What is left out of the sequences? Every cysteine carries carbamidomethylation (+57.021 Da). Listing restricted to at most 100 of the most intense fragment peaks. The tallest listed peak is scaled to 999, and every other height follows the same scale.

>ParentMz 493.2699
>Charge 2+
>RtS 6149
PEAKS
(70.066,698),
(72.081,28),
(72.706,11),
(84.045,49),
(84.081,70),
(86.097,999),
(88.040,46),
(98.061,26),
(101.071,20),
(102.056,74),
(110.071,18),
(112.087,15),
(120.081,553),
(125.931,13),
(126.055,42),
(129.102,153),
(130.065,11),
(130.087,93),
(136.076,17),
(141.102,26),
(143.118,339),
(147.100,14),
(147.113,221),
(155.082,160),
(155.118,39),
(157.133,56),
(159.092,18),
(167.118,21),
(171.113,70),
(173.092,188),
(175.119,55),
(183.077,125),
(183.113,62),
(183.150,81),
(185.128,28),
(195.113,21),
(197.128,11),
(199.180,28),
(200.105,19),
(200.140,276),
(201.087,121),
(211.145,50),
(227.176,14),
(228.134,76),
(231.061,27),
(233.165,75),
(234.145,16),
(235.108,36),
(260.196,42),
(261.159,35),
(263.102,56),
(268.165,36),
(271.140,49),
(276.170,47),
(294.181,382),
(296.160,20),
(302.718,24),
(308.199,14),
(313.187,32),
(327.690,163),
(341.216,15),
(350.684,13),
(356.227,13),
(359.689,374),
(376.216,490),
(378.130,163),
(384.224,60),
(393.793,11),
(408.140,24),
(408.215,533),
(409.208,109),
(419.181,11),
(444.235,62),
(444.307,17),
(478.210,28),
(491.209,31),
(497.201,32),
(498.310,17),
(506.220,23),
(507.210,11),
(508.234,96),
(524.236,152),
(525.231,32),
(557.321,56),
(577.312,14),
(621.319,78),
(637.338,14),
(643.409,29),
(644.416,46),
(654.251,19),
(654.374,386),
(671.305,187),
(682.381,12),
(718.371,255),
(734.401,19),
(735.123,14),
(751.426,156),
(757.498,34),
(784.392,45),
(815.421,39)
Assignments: 175.12 y1; 508.23 y3; 621.32 y4; 718.37 y5; 359.69 y5 2+; 815.42 y6; 408.22 y6 2+; 171.11 b2; 268.17 b3; 444.24 y3-CH4SO; 491.21 y3-NH3; 557.32 y4-CH4SO; 654.37 y5-CH4SO; 327.69 y5-CH4SO 2+; 751.43 y6-CH4SO; 376.22 y6-CH4SO 2+; 143.12 a2; 308.20 internal LPP; 70.07 Imm-P; 86.10 Imm-L/I; 112.09 Imm-R-NH3; 159.09 Imm-W
Top hit: GLPPLWM(ox)R (prob. 40%) / GLPPLW(ox)MR (prob. 5%)
The peaks do not settle the modification site.

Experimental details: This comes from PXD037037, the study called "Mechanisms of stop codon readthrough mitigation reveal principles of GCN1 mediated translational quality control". Species in the dataset: Caenorhabditis elegans and Homo sapiens. The peptides result from digestion with trypsin. Spectra were recorded on Q Exactive HF using HCD fragmentation.